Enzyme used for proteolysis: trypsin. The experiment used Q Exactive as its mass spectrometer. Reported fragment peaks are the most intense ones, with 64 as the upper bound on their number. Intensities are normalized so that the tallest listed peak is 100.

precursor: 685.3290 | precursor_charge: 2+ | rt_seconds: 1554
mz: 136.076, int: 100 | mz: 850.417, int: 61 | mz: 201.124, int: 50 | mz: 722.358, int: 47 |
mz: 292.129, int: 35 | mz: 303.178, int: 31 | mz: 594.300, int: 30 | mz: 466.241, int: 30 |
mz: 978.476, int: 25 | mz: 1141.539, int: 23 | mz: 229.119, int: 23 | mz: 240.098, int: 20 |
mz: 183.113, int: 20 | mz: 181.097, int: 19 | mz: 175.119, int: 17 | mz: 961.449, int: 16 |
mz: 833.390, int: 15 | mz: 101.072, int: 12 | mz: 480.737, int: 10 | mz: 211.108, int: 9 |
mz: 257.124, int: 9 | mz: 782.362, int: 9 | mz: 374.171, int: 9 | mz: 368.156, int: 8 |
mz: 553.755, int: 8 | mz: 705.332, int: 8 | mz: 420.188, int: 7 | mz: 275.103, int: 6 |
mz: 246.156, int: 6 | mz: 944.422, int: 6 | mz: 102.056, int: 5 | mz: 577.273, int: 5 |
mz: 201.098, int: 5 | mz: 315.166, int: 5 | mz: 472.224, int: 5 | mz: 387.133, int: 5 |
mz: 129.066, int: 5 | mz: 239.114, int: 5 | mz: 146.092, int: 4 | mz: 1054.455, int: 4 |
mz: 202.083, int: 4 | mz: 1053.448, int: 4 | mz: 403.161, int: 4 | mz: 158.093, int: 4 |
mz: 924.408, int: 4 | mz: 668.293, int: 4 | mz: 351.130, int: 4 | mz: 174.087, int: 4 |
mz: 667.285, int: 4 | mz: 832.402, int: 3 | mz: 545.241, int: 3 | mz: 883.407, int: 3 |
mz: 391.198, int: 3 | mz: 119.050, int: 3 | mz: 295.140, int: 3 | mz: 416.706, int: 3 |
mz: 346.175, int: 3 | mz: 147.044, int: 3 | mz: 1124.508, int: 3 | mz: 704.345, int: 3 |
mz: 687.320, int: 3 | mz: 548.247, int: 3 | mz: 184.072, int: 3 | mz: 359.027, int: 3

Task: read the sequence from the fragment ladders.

The precursor ion (m/z 685.3290, charge 2+) has a neutral mass of 1368.643 Da.

Here is the y series, read from the C-terminus and starting from water plus a proton (19.018):
y1 175.119: +156.101 = R
y2 246.156: +71.037 = A
y3 303.178: +57.022 = G
y4 466.241: +163.063 = Y
y5 594.300: +128.059 = Q
y6 722.358: +128.058 = Q
y7 850.417: +128.059 = Q
y8 978.476: +128.059 = Q
y9 1141.539: +163.063 = Y
Final y -> MH+: 228.11 = possibly D + L/I, or E + V, or M + P

b ions, from the N-terminus, starting at a proton (1.007):
b2 229.119: +228.112 = possibly D + L/I, or E + V, or M + P
b 1124.508: +895.389 = an unread stretch
MH+ minus water minus the last b ion: 227.13 = possibly A + R, or L/I + N, or Q + V

That gives <gap 228.112>YQQQQYGAR; these steps do not settle the rest.

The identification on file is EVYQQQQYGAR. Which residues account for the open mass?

228.112 Da is EV, whose residues add up to 228.111.
Calculated mass 1368.642 Da; observed 1368.643 Da.

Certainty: confident, 99%
Peak identities:
101.072: imm. Q
102.056: a1
129.066: int(GA)
136.076: imm. Y
158.093: y1-NH3
175.119: y1
201.124: a2
211.108: b2-H2O
229.119: b2
246.156: y2
257.124: int(QQ)
292.129: int(YQ)
303.178: y3
374.171: b3-H2O
391.198: int(VYQ)
420.188: int(YQQ)
466.241: y4
548.247: int(YQQQ)
577.273: y5-NH3
594.300: y5
705.332: y6-NH3
722.358: y6
833.390: y7-NH3
850.417: y7
961.449: y8-NH3
978.476: y8
1124.508: b9
1141.539: y9